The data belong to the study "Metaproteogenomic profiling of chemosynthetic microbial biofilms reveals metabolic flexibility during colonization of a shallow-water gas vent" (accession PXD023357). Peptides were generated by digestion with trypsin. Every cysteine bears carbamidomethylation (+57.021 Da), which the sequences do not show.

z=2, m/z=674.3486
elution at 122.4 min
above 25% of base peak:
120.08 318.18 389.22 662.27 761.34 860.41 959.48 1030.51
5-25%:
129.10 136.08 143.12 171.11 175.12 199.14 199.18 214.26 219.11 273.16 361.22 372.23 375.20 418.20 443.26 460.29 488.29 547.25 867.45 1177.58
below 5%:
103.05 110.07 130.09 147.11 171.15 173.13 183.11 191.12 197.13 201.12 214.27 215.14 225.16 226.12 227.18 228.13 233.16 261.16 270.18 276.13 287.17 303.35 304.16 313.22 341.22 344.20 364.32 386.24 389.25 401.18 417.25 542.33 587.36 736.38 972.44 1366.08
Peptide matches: {"GLFAVVVDENER": 0.99}
Modifications: none
Chemical formula: C59H94N16O20
Intensity explained: 81%
Observed mass: 1346.683 Da
Order not fixed by the main ion series: G1-L2
Fragment matches:
120.08,imm. F
143.12,a_2
171.11,b_2
171.15,internal-VV-CO
175.12,y_1
191.12,internal-FA-CO
199.14,internal-VV
219.11,internal-FA
233.16,internal-LF-CO
261.16,internal-LF
270.18,internal-AVV
304.16,y_2
318.18,b_3
361.22,a_4
389.22,b_4
401.18,y_3-NH3
417.25,internal-FAVV
418.20,y_3
460.29,a_5
488.29,b_5
547.25,y_4
587.36,b_6
662.27,y_5
761.34,y_6
860.41,y_7
959.48,y_8
1030.51,y_9
1177.58,y_10